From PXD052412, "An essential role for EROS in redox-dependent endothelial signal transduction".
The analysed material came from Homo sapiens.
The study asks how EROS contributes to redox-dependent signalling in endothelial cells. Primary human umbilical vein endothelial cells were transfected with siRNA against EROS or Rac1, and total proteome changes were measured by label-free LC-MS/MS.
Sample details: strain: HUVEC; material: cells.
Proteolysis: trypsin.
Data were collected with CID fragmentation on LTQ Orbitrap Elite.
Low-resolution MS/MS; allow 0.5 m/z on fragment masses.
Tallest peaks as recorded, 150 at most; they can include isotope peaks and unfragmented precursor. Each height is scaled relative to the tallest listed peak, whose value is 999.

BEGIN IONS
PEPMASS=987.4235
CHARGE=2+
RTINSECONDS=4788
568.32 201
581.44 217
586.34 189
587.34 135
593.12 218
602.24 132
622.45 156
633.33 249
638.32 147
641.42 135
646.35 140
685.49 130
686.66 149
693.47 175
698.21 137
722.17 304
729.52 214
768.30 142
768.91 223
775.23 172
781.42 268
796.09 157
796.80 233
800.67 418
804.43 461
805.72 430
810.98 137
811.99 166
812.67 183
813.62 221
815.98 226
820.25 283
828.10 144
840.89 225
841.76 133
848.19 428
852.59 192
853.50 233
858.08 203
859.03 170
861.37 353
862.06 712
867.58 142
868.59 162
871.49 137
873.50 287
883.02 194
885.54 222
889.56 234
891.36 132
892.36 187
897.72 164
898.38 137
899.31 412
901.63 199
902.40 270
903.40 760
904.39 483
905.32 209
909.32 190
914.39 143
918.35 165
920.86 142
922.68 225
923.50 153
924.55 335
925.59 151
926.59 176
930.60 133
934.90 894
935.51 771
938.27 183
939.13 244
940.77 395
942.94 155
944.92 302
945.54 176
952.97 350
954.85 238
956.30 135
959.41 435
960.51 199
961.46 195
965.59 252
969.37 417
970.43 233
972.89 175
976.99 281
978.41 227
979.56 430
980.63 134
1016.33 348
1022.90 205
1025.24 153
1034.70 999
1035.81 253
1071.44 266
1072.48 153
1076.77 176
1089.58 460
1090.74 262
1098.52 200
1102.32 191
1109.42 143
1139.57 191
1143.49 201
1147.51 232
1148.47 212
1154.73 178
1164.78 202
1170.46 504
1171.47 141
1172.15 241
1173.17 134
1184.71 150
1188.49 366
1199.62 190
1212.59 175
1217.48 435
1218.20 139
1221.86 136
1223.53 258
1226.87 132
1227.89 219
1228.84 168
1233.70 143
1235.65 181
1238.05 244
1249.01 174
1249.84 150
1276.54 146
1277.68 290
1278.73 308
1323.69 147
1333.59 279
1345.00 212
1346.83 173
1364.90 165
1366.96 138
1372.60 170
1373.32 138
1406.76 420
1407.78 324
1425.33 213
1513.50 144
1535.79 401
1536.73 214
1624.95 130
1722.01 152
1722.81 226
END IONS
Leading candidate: AFVHWYVGEGMEEGEFS (prob. 99%)
Modified residues: none
Error: +1.2 ppm
Bond coverage: 8 of 16
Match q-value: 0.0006
Observed mass: 1972.832 Da
Cleavage: one end was not made by the enzyme
Residues the ladder does not order: A1-W5, G8-E9, G10-M11, G14-E15, F16-S17
Interpreted peaks: 568.32 y5+, 641.42 b5+, 804.43 b6+, 861.37 b15++, 885.54 b7-H2O+ or y8+, 903.40 b7+, 904.39 b7+ isotope, 978.41 parent-H2O++, 1071.44 y10+, 1072.48 y10+ isotope, 1089.58 b9+, 1090.74 b9+ isotope, 1170.46 y11+, 1171.47 y11+ isotope, 1277.68 b11+, 1333.59 y12+, 1406.76 b12+, 1407.78 b12+ isotope, 1535.79 b13+, 1536.73 b13+ isotope